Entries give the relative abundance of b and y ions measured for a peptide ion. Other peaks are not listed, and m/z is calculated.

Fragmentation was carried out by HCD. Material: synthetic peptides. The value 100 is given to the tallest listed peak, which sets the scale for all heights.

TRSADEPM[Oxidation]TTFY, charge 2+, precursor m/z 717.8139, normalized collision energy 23
182.081 : 20 <y1>,
258.156 : 6 <b2>,
329.150 : 100 <y2>,
379.177 : 5 <b7++>,
416.225 : 5 <b4>,
430.197 : 10 <y3>,
452.695 : 25 <b8++>,
503.219 : 14 <b9++>,
531.245 : 30 <y4>,
531.252 : 30 <b5>,
553.743 : 28 <b10++>,
627.277 : 28 <b11++>,
660.295 : 86 <b6>,
775.333 : 43 <y6>,
904.376 : 36 <y7>,
904.383 : 36 <b8>,
1005.431 : 36 <b9>,
1106.478 : 85 <b10>,
1177.472 : 3 <y10>,
1253.547 : 16 <b11>

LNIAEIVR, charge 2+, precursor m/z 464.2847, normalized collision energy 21
175.119 : 13 <y1>,
228.134 : 100 <b2>,
274.187 : 6 <y2>,
341.218 : 23 <b3>,
350.721 : 6 <y6++>,
387.271 : 13 <y3>,
407.743 : 6 <y7++>,
516.314 : 48 <y4>,
541.298 : 6 <b5>,
587.351 : 83 <y5>,
700.435 : 78 <y6>,
814.478 : 18 <y7>

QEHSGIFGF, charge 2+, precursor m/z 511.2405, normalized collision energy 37
166.086 : 100 <y1>,
223.108 : 33 <y2>,
395.167 : 8 <b3>,
539.221 : 17 <b5>,
652.305 : 13 <b6>,
799.373 : 6 <b7>

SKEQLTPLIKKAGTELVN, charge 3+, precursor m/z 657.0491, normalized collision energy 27
133.061 : 75 <y1>,
216.134 : 28 <b2>,
232.129 : 33 <y2>,
293.663 : 1 <b5++>,
344.187 : 11 <b6++>,
345.177 : 8 <b3>,
345.213 : 2 <y3>,
392.714 : 10 <b7++>,
449.256 : 7 <b8++>,
473.235 : 5 <b4>,
474.256 : 1 <y4>,
480.280 : 3 <y9++>,
505.798 : 5 <b9++>,
536.822 : 2 <y10++>,
586.320 : 15 <b5>,
633.893 : 5 <b11++>,
641.890 : 7 <y12++>,
687.367 : 31 <b6>,
692.414 : 5 <y13++>,
697.922 : 4 <b13++>,
748.446 : 4 <b14++>,
748.956 : 8 <y14++>,
812.967 : 28 <b15++>,
812.985 : 28 <y15++>,
831.457 : 4 <y8>,
869.509 : 100 <b16++>,
877.507 : 39 <y16++>,
897.504 : 19 <b8>,
919.043 : 74 <b17++>,
959.552 : 4 <y9>,
1010.588 : 7 <b9>,
1072.636 : 2 <y10>,
1138.683 : 2 <b10>,
1282.773 : 2 <y12>

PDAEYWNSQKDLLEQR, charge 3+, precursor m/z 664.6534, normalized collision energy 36
175.119 : 36 <y1>,
213.087 : 100 <b2>,
284.124 : 37 <b3>,
303.178 : 64 <y2>,
413.167 : 35 <b4>,
432.220 : 26 <y3>,
545.304 : 42 <y4>,
615.826 : 11 <y10++>,
658.388 : 76 <y5>,
708.865 : 30 <y11++>,
773.415 : 92 <y6>,
790.397 : 14 <y12++>,
890.437 : 12 <y14++>,
901.510 : 61 <y7>,
1029.569 : 26 <y8>,
1116.601 : 43 <y9>,
1230.644 : 46 <y10>,
1416.723 : 9 <y11>

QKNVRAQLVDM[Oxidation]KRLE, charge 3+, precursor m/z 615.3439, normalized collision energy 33
148.060 : 27 <y1>,
346.692 : 31 <y5++>,
349.209 : 18 <b6++>,
404.205 : 13 <y6++>,
417.246 : 10 <y3>,
453.739 : 9 <y7++>,
469.780 : 8 <b8++>,
545.341 : 27 <y4>,
687.880 : 12 <y11++>,
692.376 : 25 <y5>,
737.414 : 16 <y12++>,
794.435 : 100 <y13++>,
807.403 : 62 <y6>,
858.483 : 16 <y14++>,
906.471 : 21 <y7>,
1019.555 : 7 <y8>

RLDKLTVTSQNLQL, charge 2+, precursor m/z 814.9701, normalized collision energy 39
132.102 : 12 <y1>,
260.160 : 19 <y2>,
270.192 : 11 <b2>,
385.219 : 100 <b3>,
413.761 : 4 <b7++>,
507.801 : 6 <b9++>,
513.314 : 31 <b4>,
571.830 : 8 <b10++>,
626.398 : 19 <b5>,
628.852 : 22 <b11++>,
685.394 : 8 <b12++>,
727.446 : 26 <b6>,
826.515 : 30 <b7>,
927.562 : 17 <b8>,
1014.594 : 17 <b9>,
1142.653 : 21 <b10>,
1256.696 : 36 <b11>,
1369.780 : 7 <b12>

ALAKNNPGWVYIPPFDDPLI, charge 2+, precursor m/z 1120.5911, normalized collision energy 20
342.239 : 4 <y3>,
612.346 : 4 <b6>,
816.414 : 1 <y7>,
913.467 : 100 <y8>,
952.500 : 4 <b9>,
998.502 : 3 <b18++>,
1026.551 : 5 <y9>,
1051.568 : 5 <b10>,
1055.044 : 4 <b19++>,
1189.614 : 5 <y10>,
1214.632 : 4 <b11>,
1288.682 : 3 <y11>,
1327.716 : 69 <b12>,
1628.836 : 2 <y14>,
1668.890 : 2 <b15>

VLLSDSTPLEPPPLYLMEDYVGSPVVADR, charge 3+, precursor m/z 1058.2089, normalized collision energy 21
361.183 : 11 <y3>,
460.251 : 11 <y4>,
656.373 : 32 <y6>,
716.383 : 12 <b7>,
743.405 : 26 <y7>,
800.426 : 100 <y8>,
899.495 : 28 <y9>,
1055.562 : 44 <b10>,
1059.532 : 44 <y19++>,
1062.558 : 14 <y10>,
1177.585 : 12 <y11>

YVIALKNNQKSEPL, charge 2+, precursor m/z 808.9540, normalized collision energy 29
132.102 : 4 <y1>,
229.155 : 100 <y2>,
263.139 : 42 <b2>,
358.197 : 2 <y3>,
376.223 : 19 <b3>,
447.260 : 24 <b4>,
529.285 : 3 <y9++>,
560.344 : 6 <b5>,
573.324 : 6 <y5>,
585.828 : 2 <y10++>,
586.843 : 1 <b10++>,
621.346 : 11 <y11++>,
630.359 : 6 <b11++>,
677.888 : 14 <y12++>,
688.439 : 1 <b6>,
694.880 : 22 <b12++>,
727.422 : 3 <y13++>,
743.407 : 3 <b13++>,
802.482 : 3 <b7>,
815.426 : 3 <y7>,
916.525 : 3 <b8>,
929.469 : 8 <y8>,
1044.584 : 5 <b9>,
1057.564 : 12 <y9>,
1170.648 : 7 <y10>,
1172.679 : 5 <b10>,
1241.685 : 8 <y11>,
1259.711 : 3 <b11>,
1354.769 : 6 <y12>,
1388.753 : 23 <b12>